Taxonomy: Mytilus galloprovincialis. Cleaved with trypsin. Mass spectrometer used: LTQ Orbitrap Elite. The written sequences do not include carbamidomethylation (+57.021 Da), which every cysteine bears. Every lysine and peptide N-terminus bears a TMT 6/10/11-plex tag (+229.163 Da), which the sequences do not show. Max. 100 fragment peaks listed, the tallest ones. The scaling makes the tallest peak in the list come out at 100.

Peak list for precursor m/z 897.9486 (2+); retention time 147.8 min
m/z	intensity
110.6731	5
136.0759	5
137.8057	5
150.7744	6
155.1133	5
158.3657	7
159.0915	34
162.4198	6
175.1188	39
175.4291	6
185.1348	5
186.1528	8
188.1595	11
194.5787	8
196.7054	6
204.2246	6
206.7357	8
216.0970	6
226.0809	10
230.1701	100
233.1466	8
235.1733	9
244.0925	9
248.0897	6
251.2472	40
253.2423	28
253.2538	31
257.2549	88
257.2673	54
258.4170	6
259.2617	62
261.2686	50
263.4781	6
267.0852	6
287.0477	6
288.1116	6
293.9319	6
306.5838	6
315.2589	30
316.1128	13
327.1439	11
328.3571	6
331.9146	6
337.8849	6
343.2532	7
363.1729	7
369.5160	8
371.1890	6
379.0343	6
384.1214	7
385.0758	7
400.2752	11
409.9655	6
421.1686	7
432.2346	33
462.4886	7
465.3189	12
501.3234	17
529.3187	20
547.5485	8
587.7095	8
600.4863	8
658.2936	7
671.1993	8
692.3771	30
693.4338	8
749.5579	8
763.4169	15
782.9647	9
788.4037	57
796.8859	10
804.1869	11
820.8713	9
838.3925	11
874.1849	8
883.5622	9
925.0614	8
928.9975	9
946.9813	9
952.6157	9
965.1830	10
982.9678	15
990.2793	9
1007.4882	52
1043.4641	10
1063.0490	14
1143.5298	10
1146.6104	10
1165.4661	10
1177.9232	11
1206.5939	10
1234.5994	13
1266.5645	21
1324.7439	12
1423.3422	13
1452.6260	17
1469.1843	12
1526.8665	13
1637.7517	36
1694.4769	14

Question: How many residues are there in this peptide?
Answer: 13 amino acid residues.

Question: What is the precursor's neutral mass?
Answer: Computed: 1793.883 Da. Method: (m/z − 1.00728) × 2.

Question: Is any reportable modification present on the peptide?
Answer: None to report.

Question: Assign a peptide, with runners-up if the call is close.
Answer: IGEYAEDLNEAWR - high, 99%

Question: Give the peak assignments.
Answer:
cleaved tag: 230.1701
y6: 788.4037
b7: 1007.4882
y1: 175.1188
immonium W: 159.0915
y3: 432.2346
a1: 315.2589
b4: 692.3771
y10: 1266.5645
b3: 529.3187
y12: 1452.6260
a3: 501.3234
b5: 763.4169
AED internal: 316.1128
b2: 400.2752
GEYA internal: 421.1686
y5-NH3: 658.2936
b1: 343.2532
immonium Y: 136.0759